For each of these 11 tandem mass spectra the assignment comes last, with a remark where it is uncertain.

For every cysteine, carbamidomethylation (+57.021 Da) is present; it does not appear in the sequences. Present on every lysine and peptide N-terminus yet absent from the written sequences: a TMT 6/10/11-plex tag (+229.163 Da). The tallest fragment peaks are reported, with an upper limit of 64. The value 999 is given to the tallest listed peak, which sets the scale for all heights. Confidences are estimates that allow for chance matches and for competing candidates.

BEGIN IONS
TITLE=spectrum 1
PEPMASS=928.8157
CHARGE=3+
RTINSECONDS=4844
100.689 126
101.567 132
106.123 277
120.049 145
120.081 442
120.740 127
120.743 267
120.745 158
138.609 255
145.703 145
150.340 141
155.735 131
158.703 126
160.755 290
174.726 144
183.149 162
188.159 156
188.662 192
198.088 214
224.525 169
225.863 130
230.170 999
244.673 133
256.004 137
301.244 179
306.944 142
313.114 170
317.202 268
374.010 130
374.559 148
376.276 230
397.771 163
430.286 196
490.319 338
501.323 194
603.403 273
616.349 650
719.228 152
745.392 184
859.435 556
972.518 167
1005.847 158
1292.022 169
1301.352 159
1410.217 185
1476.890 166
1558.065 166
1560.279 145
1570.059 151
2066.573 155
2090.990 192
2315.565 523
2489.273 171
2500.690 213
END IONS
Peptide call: SIADENIDGDQSIFSSSSVLNK [fairly high]
Organism: Drosophila melanogaster
Precursor neutral mass: 2783.425 Da
Annotation: {"376.276": "y1", "490.319": "y2", "603.403": "y3", "317.202": "b1", "430.286": "b2", "501.323": "b3", "616.349": "b4", "745.392": "b5", "859.435": "b6", "972.518": "b7", "120.081": "F immonium", "230.170": "whole tag"}

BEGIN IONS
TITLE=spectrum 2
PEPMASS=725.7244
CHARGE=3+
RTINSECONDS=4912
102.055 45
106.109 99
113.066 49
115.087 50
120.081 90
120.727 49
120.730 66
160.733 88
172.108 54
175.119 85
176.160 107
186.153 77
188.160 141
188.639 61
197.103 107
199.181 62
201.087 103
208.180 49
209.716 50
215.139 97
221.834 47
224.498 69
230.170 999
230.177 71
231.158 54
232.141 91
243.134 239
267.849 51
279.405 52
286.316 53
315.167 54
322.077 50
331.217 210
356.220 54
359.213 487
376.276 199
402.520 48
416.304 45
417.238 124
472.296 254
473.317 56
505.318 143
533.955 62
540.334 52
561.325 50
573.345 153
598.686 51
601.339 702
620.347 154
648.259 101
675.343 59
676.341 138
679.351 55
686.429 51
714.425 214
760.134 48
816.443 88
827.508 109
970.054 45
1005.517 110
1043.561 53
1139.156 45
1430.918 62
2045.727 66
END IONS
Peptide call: ELELLLDDGDGRDEK [high]
Organism: Drosophila melanogaster
Precursor neutral mass: 2174.151 Da
Annotation: {"376.276": "y1", "188.639": "y1++", "505.318": "y2", "620.347": "y3", "417.238": "y5++", "1005.517": "y7", "359.213": "b1", "472.296": "b2", "601.339": "b3", "714.425": "b4", "827.508": "b5", "816.443": "y5-NH3", "331.217": "a1", "573.345": "a3", "686.429": "a4", "215.139": "int LE-CO", "243.134": "int LE", "356.220": "int LEL", "102.055": "E immonium", "230.170": "whole tag"}

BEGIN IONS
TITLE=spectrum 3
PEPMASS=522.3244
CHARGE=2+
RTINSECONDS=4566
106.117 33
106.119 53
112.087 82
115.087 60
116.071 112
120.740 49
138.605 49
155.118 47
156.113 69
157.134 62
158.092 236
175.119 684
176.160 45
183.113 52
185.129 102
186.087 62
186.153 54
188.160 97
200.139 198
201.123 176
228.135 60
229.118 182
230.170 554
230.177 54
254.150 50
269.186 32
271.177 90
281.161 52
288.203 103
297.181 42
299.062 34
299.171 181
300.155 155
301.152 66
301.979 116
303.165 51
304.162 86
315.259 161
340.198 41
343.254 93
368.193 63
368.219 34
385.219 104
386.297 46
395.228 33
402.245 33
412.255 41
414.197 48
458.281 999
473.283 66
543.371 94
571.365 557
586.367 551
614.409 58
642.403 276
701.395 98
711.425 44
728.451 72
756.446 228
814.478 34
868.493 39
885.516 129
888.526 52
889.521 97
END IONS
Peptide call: LDLANIR [high]
Precursor neutral mass: 1042.634 Da
Annotation: {"175.119": "y1", "288.203": "y2", "402.245": "y3", "473.283": "y4", "586.367": "y5", "701.395": "y6", "343.254": "b1", "458.281": "b2", "571.365": "b3", "642.403": "b4", "756.446": "b5", "158.092": "y1-NH3", "271.177": "y2-NH3", "385.219": "y3-NH3", "315.259": "a1", "543.371": "a3", "614.409": "a4", "728.451": "a5", "157.134": "int LA-CO", "185.129": "int LA", "186.087": "int AN", "200.139": "int NI-CO", "201.123": "int DL-CO", "228.135": "int NI", "229.118": "int DL", "299.171": "int LAN", "300.155": "int DLA", "412.255": "int LANI", "414.197": "int DLAN", "112.087": "R-NH3 immonium", "230.170": "whole tag"}

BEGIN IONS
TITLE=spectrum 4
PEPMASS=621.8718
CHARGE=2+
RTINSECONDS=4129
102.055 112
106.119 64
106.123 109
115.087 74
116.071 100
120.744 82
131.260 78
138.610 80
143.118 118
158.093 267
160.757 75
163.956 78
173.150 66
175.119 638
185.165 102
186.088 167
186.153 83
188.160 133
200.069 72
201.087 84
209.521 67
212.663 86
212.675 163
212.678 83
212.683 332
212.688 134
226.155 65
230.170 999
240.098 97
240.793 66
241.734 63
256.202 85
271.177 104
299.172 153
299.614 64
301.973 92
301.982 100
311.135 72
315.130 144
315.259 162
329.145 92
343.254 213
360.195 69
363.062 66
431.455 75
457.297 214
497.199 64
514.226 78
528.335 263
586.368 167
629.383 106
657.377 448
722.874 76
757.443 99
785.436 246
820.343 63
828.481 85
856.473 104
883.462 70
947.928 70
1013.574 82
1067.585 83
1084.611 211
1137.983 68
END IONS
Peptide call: LNAEQAVLR [high]
Organism: Drosophila melanogaster
Precursor neutral mass: 1241.729 Da
Annotation: {"175.119": "y1", "586.368": "y5", "343.254": "b1", "457.297": "b2", "528.335": "b3", "657.377": "b4", "785.436": "b5", "856.473": "b6", "158.093": "y1-NH3", "271.177": "y2-NH3", "883.462": "y8-NH3", "315.259": "a1", "629.383": "a4", "757.443": "a5", "828.481": "a6", "299.172": "int QAV", "311.135": "int AEQ-H2O", "315.130": "int NAE", "329.145": "int AEQ", "102.055": "E immonium", "230.170": "whole tag"}

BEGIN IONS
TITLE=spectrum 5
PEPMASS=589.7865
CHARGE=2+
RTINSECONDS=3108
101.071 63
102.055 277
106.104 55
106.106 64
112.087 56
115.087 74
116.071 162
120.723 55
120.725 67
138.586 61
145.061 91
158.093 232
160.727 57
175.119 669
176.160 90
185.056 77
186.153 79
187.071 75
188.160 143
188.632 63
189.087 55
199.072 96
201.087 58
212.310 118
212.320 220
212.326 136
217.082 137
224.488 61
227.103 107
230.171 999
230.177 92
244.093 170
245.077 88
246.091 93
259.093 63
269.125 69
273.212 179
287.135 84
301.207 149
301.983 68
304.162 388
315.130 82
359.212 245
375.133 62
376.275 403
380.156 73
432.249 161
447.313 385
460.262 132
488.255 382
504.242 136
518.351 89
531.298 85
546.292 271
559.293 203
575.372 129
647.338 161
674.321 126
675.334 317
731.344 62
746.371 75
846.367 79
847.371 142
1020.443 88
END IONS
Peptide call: AMNEAEER [high]
Precursor neutral mass: 1177.558 Da
Annotation: {"175.119": "y1", "304.162": "y2", "504.242": "y4", "301.207": "b1", "432.249": "b2", "546.292": "b3", "675.334": "b4", "746.371": "b5", "158.093": "y1-NH3", "287.135": "y2-NH3", "273.212": "a1", "647.338": "a4", "315.130": "int NEA", "375.133": "int MNE", "102.055": "E immonium", "112.087": "R-NH3 immonium", "230.171": "whole tag"}

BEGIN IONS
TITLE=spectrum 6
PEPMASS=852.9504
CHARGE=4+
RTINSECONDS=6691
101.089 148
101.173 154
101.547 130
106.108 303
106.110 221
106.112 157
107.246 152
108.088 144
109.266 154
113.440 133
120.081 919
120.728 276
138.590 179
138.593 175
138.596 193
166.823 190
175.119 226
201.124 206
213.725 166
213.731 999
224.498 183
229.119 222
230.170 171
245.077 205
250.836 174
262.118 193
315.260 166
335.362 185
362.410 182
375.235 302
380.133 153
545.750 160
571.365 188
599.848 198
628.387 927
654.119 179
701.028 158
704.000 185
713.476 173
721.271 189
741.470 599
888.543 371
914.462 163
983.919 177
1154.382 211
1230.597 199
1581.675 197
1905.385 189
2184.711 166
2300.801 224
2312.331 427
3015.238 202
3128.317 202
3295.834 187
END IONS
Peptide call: LVEGIFNAGDTCLIVEDVVTSGSSILDTVR [low]
Precursor neutral mass: 3407.772 Da
Annotation: {"175.119": "y1", "375.235": "y3", "571.365": "b3", "628.387": "b4", "741.470": "b5", "888.543": "b6", "315.260": "a1", "713.476": "a5", "120.081": "F immonium", "230.170": "whole tag"}

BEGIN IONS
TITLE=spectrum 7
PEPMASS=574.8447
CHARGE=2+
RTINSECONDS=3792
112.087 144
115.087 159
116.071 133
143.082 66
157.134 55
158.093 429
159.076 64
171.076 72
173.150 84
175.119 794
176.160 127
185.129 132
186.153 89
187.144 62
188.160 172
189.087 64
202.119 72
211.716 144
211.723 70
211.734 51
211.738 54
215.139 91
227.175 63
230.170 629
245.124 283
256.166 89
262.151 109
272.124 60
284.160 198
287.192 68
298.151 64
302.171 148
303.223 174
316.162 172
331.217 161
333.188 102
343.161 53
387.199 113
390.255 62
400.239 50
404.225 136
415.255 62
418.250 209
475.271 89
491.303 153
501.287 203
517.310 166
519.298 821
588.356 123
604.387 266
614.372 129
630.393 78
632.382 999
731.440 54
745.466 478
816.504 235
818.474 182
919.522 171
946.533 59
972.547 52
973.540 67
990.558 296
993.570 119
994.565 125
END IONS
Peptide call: TSTILAASR [high]
Organism: Drosophila melanogaster
Precursor neutral mass: 1147.675 Da
Annotation: {"175.119": "y1", "262.151": "y2", "333.188": "y3", "404.225": "y4", "517.310": "y5", "630.393": "y6", "731.440": "y7", "818.474": "y8", "331.217": "b1", "418.250": "b2", "519.298": "b3", "632.382": "b4", "745.466": "b5", "816.504": "b6", "158.093": "y1-NH3", "245.124": "y2-NH3", "316.162": "y3-NH3", "387.199": "y4-NH3", "400.239": "b2-H2O", "501.287": "b3-H2O", "614.372": "b4-H2O", "303.223": "a1", "390.255": "a2", "491.303": "a3", "604.387": "a4", "115.087": "int AA-CO", "143.082": "int AA", "157.134": "int LA-CO", "159.076": "int AS", "171.076": "int ST-H2O", "185.129": "int LA", "187.144": "int TI-CO", "189.087": "int ST", "215.139": "int TI", "227.175": "int IL", "256.166": "int LAA", "284.160": "int STI-H2O", "302.171": "int STI", "415.255": "int STIL", "112.087": "R-NH3 immonium", "230.170": "whole tag"}

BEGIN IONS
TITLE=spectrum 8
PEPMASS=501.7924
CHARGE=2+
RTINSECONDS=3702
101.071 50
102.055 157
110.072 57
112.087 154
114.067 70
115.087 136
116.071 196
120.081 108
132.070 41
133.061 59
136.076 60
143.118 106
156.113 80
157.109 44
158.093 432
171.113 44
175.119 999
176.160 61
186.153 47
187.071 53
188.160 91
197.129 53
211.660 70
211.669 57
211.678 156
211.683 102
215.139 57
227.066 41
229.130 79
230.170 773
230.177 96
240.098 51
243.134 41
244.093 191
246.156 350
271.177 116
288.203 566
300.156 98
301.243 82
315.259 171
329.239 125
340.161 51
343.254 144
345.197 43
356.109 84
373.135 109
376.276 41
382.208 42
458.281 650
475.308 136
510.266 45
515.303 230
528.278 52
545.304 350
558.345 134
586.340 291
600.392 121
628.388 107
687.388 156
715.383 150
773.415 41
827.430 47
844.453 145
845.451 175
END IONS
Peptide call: VEGLEAR [high]
Precursor neutral mass: 1001.570 Da
Annotation: {"175.119": "y1", "246.156": "y2", "545.304": "y5", "329.239": "b1", "458.281": "b2", "515.303": "b3", "628.388": "b4", "157.109": "y1-H2O", "158.093": "y1-NH3", "229.130": "y2-NH3", "528.278": "y5-NH3", "301.243": "a1", "600.392": "a4", "300.156": "int EGL", "102.055": "E immonium", "112.087": "R-NH3 immonium", "230.170": "whole tag"}

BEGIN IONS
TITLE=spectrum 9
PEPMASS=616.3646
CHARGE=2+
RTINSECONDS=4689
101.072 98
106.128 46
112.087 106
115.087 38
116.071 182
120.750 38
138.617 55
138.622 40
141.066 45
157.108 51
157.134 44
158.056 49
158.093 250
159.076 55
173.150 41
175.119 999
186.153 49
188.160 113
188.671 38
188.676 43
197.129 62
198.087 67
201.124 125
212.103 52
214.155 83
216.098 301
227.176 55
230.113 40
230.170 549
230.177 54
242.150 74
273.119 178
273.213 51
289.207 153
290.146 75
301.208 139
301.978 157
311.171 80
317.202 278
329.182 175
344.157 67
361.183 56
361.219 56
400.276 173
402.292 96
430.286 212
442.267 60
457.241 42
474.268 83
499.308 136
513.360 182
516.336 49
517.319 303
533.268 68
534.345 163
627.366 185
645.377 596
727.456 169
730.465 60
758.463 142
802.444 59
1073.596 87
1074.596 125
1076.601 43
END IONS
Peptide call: SLSQILADR [high]
Organism: Drosophila melanogaster
Precursor neutral mass: 1230.715 Da
Annotation: {"175.119": "y1", "290.146": "y2", "361.183": "y3", "474.268": "y4", "802.444": "y7", "317.202": "b1", "430.286": "b2", "517.319": "b3", "645.377": "b4", "758.463": "b5", "157.108": "y1-H2O", "158.093": "y1-NH3", "273.119": "y2-NH3", "344.157": "y3-NH3", "457.241": "y4-NH3", "499.308": "b3-H2O", "627.366": "b4-H2O", "289.207": "a1", "402.292": "a2", "730.465": "a5", "198.087": "int SQ-H2O", "201.124": "int LS", "214.155": "int QI-CO", "216.098": "int SQ", "227.176": "int IL", "242.150": "int QI", "311.171": "int LSQ-H2O", "329.182": "int LSQ", "442.267": "int LSQI", "101.072": "Q immonium", "112.087": "R-NH3 immonium", "230.170": "whole tag"}

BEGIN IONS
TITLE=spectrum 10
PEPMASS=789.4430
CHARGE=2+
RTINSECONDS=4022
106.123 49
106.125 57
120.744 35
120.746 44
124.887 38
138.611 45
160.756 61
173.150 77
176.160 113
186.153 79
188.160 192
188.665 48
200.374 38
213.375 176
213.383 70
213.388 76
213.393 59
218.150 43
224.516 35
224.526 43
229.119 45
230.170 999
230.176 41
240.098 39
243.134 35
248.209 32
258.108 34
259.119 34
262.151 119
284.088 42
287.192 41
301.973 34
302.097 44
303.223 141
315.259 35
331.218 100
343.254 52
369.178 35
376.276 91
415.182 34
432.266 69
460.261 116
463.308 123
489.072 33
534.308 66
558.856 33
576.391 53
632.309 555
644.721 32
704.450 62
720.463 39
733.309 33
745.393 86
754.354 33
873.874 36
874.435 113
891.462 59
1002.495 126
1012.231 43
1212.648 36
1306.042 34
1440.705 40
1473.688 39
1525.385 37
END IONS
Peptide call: TEGDLEQISK [high]
Organism: Drosophila melanogaster
Precursor neutral mass: 1576.871 Da
Annotation: {"376.276": "y1", "463.308": "y2", "576.391": "y3", "704.450": "y4", "331.218": "b1", "460.261": "b2", "632.309": "b4", "745.393": "b5", "874.435": "b6", "1002.495": "b7", "303.223": "a1", "432.266": "a2", "284.088": "int EGD-H2O", "302.097": "int EGD", "415.182": "int EGDL", "230.170": "whole tag"}

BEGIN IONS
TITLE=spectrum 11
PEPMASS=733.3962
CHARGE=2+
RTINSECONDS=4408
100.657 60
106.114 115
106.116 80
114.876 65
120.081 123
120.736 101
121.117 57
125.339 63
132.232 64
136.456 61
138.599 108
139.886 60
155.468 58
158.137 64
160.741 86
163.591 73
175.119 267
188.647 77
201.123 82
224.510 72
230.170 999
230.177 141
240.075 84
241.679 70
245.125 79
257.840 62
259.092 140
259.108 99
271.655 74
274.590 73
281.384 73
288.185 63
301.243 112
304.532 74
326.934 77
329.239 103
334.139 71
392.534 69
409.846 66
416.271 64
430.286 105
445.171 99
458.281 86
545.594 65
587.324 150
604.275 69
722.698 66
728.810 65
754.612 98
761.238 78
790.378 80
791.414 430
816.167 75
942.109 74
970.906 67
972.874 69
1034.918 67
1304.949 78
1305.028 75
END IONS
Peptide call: VEEFGVISNSR [high]
Organism: Drosophila melanogaster
Precursor neutral mass: 1464.778 Da
Annotation: {"175.119": "y1", "329.239": "b1", "458.281": "b2", "587.324": "b3", "791.414": "b5", "245.125": "y2-NH3", "301.243": "a1", "430.286": "a2", "334.139": "int EFG", "120.081": "F immonium", "230.170": "whole tag"}

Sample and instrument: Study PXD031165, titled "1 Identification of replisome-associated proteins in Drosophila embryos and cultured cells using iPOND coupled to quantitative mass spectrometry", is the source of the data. Species of origin: Drosophila melanogaster. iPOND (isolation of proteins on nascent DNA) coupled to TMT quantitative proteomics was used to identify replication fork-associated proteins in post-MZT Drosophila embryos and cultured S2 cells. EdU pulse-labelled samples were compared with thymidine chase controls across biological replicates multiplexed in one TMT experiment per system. Sample details: material: whole embryos; time: 3-5 h after egg laying (post-MZT); extract: iPOND streptavidin pull-down of EdU-labelled nascent chromatin; multiplexed conditions: EdU pulse and thymidine chase replicates. Protease for the digest: trypsin. Fragmentation: HCD.